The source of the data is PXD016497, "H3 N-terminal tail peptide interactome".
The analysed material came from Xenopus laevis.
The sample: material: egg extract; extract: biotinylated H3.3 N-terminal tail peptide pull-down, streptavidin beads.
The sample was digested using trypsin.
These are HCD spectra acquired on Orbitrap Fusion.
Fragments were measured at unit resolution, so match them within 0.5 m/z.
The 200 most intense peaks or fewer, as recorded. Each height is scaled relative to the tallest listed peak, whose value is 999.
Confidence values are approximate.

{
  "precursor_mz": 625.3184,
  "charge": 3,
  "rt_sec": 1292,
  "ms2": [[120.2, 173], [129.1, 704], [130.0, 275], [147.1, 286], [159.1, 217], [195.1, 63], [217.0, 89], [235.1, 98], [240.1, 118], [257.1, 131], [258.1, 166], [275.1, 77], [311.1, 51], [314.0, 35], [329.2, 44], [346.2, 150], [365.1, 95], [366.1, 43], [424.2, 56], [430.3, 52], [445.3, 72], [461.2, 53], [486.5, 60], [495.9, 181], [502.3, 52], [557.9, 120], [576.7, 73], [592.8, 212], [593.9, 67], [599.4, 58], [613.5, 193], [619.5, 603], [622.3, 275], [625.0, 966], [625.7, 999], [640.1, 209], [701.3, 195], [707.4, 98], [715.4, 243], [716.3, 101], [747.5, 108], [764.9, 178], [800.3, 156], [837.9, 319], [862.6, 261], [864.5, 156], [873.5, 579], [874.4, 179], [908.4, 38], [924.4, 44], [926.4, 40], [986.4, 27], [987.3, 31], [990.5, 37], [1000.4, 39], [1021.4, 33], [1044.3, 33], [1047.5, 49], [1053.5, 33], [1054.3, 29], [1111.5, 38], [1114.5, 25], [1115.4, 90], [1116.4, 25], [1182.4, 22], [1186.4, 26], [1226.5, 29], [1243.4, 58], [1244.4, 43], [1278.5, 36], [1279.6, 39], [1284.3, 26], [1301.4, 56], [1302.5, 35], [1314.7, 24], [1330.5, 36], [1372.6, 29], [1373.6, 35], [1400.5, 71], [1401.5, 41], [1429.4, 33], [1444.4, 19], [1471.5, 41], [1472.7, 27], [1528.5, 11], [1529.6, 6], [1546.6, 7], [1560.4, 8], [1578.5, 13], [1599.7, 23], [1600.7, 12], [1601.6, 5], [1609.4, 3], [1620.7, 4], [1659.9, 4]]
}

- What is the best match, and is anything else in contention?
  KAEESRGEINEWVAQK (near certain, 99%)

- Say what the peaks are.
  y1-H2O	129.1
y1	147.1
immonium W	159.1
y2-H2O	257.1
y2-NH3	258.1
y2	275.1
b3-H2O	311.1
y3	346.2
y4	445.3
b10++	557.9
parent-H2O+++	619.5
b11++	622.3
b6	701.3
b12++	715.4
b14++	800.3
y14++	837.9
b15++ or y15-H2O++	864.5
y15++	873.5
b9	1000.4
b10	1114.5
b11	1243.4
b11 M+1	1244.4
b14	1599.7
b14 M+1	1600.7

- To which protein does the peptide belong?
  Leukocyte elastase inhibitor (serpinb6.L, Q7SYX2), residues 124 to 139.

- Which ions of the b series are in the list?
  b6, b9, b10, b11, b12 and b14.

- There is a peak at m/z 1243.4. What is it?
  The peak at m/z 1243.4 is assigned to b11, which represents the first 11 residues (KAEESRGEINE), charge 1+.